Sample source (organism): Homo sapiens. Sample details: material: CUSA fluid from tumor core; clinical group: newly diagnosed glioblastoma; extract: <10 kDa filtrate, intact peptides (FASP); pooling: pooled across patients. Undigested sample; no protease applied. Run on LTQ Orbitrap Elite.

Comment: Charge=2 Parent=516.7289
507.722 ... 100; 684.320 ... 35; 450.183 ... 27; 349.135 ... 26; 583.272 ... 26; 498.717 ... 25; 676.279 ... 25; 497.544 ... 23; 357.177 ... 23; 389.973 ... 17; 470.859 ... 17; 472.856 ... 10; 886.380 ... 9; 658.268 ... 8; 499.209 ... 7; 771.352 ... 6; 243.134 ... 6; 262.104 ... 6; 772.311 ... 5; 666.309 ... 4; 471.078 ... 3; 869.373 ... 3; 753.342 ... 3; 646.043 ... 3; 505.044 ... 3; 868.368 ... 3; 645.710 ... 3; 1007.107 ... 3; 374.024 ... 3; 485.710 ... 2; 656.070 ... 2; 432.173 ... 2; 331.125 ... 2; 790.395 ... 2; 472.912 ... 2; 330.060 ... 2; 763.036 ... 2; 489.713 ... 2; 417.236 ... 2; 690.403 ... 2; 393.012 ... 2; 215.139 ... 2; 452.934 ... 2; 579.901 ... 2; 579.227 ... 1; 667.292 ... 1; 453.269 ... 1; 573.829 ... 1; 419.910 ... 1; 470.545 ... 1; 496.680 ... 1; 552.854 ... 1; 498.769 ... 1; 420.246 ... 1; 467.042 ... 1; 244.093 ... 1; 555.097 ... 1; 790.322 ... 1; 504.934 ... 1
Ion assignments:
262.104 → y2 +DQ
349.135 → y3 +S
450.183 → y4 +T
579.227 → y5 +E
676.279 → y6 +P
790.322 → y7 +N
243.134 → b2 +IE
357.177 → b3 +N
583.272 → b5 +PE
684.320 → b6 +T
771.352 → b7 +S
886.380 → b8 +D
244.093 → y2-H2O
331.125 → y3-H2O
432.173 → y4-H2O
658.268 → y6-H2O
772.311 → y7-H2O
666.309 → b6-H2O
667.292 → b6-NH3
753.342 → b7-H2O
868.368 → b8-H2O
215.139 → a2
507.722 → p-H2O++
869.373 → b8-H2O M+1
Peptide: IENPETSDQ, probability 99%
Modifications: none
Calculated mass: 1031.4407 Da
Explained intensity: 68%
Backbone bonds with an ion: 7 of 8
From protein: Glycophorin-A (GYPA, P02724)
Position in protein: 142-150
Residues whose order the peaks leave open: I1-E2